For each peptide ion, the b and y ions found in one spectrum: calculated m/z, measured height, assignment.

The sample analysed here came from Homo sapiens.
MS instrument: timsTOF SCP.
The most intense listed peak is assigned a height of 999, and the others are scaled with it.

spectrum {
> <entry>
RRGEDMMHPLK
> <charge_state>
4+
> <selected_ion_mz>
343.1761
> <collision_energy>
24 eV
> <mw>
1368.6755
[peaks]
260.197:462 = y2
307.654:999 = b5^2+
357.250:307 = y3
370.231:173 = b3
373.174:311 = b6^2+
438.694:466 = b7^2+
499.274:332 = b4
507.224:328 = b8^2+
529.244:350 = y9^2+
612.292:300 = b10^2+
614.300:251 = b5
745.341:236 = b6
876.381:244 = b7
}

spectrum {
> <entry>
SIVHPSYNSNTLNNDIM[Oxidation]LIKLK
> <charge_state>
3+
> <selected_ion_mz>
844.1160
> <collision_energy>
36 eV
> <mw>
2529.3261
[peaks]
388.292:473 = y3
437.251:485 = b4
437.793:676 = y7^2+
449.725:485 = b8^2+
550.262:885 = b10^2+
600.786:502 = b11^2+
609.350:999 = y10^2+
657.328:221 = b12^2+
761.495:425 = y6
828.884:688 = b15^2+
985.474:401 = b9
1047.549:544 = y18^2+
1099.517:425 = b10
1103.649:150 = y9
1165.612:365 = y20^2+
}

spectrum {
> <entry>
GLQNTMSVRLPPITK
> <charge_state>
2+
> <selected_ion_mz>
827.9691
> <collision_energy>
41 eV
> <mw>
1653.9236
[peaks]
413.214:662 = b4
458.297:674 = y4
514.262:808 = b5
555.350:999 = y5
824.535:965 = y7
831.403:236 = b8
1242.724:864 = y11
1407.778:954 = b13
}

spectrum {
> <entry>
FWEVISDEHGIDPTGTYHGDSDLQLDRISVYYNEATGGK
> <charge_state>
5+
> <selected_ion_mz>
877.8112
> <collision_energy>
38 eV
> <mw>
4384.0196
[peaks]
334.155:999 = b2
362.203:276 = y4
420.198:292 = y8^2+
463.198:903 = b3
562.266:366 = b4
562.283:144 = y6
657.312:168 = b11^2+
675.350:220 = b5
676.326:235 = y7
714.825:246 = b12^2+
729.373:270 = y13^2+
762.382:192 = b6
786.886:283 = y14^2+
839.389:20 = y8
842.386:207 = b15^2+
843.428:96 = y15^2+
877.409:168 = b7
892.910:270 = b16^2+
907.458:24 = y16^2+
964.000:250 = y17^2+
1002.453:126 = y9
1006.452:141 = b8
1151.053:322 = y21^2+
1219.583:159 = y22^2+
1230.025:185 = b22^2+
}

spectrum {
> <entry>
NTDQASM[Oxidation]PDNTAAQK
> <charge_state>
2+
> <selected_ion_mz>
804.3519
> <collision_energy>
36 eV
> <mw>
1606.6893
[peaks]
346.208:999 = y3
459.183:811 = b4
530.221:852 = b5
617.253:426 = b6
764.288:925 = b7
844.416:279 = y8
1078.483:753 = y10
1149.521:434 = y11
}

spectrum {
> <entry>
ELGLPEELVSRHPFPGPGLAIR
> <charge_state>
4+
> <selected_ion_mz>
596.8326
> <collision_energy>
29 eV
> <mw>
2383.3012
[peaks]
390.740:999 = y8^2+
529.346:245 = y5
626.398:575 = y6
752.431:485 = y14^2+
780.473:198 = y8
802.925:523 = b14^2+
}

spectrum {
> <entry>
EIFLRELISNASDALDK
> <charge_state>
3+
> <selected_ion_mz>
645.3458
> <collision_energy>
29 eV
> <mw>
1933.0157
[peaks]
243.134:97 = b2
262.140:107 = y2
324.664:115 = y6^2+
360.182:209 = y7^2+
375.224:216 = y3
390.202:119 = b3
394.719:195 = b6^2+
417.204:225 = y8^2+
446.261:222 = y4
451.261:186 = b7^2+
460.720:278 = y9^2+
503.286:78 = b4
507.803:226 = b8^2+
517.262:197 = y10^2+
551.319:88 = b9^2+
561.288:445 = y5
573.804:45 = y11^2+
608.340:107 = b10^2+
643.859:200 = b11^2+
648.320:999 = y6
659.388:172 = b5
687.375:69 = b12^2+
716.376:389 = y13^2+
719.357:579 = y7
744.888:92 = b13^2+
772.918:293 = y14^2+
780.407:69 = b14^2+
788.430:177 = b6
833.400:573 = y8
846.452:667 = y15^2+
901.514:424 = b7
902.994:86 = y16^2+
920.432:855 = y9
1014.598:177 = b8
1033.516:106 = y10
1101.630:61 = b9
1146.600:57 = y11
1215.673:72 = b10
}

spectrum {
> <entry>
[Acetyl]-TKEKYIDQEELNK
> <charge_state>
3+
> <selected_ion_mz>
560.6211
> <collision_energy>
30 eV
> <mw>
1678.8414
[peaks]
252.145:425 = y4^2+
261.156:739 = y2
374.240:909 = y3
503.282:315 = y4
524.769:839 = b8^2+
589.290:555 = b9^2+
632.325:290 = y5
640.330:839 = y10^2+
653.812:659 = b10^2+
710.354:340 = b11^2+
767.375:999 = b12^2+
768.899:460 = y12^2+
1151.558:420 = y9
1306.616:390 = b10
}

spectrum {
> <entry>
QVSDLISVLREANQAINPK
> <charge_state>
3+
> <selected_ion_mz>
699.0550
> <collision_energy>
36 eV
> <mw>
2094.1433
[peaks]
228.134:304 = b2
244.166:417 = y2
358.208:399 = y3
430.193:240 = b4
542.330:251 = y5
543.277:360 = b5
570.810:477 = y10^2+
627.352:597 = y11^2+
676.886:173 = y12^2+
720.402:410 = y13^2+
776.944:424 = y14^2+
777.418:279 = b14^2+
784.431:198 = y7
833.486:307 = y15^2+
855.468:307 = y8
890.999:364 = y16^2+
926.500:67 = b17^2+
934.515:999 = y17^2+
984.050:95 = y18^2+
984.511:155 = y9
}

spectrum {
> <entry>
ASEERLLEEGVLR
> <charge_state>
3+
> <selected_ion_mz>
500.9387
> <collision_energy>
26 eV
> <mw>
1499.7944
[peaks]
288.203:333 = y2
387.271:353 = y3
444.293:999 = y4
542.827:646 = y9^2+
573.263:248 = b5
573.336:790 = y5
607.349:810 = y10^2+
671.870:614 = y11^2+
686.347:281 = b6
702.378:646 = y6
715.386:699 = y12^2+
815.462:856 = y7
}

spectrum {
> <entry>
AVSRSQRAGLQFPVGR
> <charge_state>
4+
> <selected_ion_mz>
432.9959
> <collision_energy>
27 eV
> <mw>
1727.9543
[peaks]
232.140:353 = y2
331.209:614 = y3
428.262:712 = y4
457.252:999 = b9^2+
513.794:738 = b10^2+
575.330:444 = y5
577.823:685 = b11^2+
1026.580:803 = b10
}

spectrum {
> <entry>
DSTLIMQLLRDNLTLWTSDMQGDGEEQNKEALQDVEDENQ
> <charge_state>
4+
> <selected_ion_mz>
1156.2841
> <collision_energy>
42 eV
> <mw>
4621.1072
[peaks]
505.189:369 = y4
634.231:581 = y5
757.406:723 = b13^2+
789.381:142 = b7
807.930:744 = b14^2+
848.327:418 = y7
987.930:999 = y17^2+
1089.469:425 = y9
1109.065:631 = b19^2+
}

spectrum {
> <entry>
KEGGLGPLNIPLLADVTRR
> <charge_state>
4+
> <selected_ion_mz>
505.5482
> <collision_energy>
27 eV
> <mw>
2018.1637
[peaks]
258.145:33 = b2
320.177:594 = b7^2+
323.685:460 = y5^2+
359.204:69 = y6^2+
372.188:251 = b4
415.746:467 = y7^2+
432.268:372 = y3
472.288:514 = y8^2+
520.814:999 = y9^2+
531.336:237 = y4
542.293:467 = b6
577.356:452 = y10^2+
634.378:306 = y11^2+
646.363:259 = y5
690.920:255 = y12^2+
717.400:186 = y6
752.430:387 = b8
830.484:324 = y7
866.473:204 = b9
943.568:321 = y8
}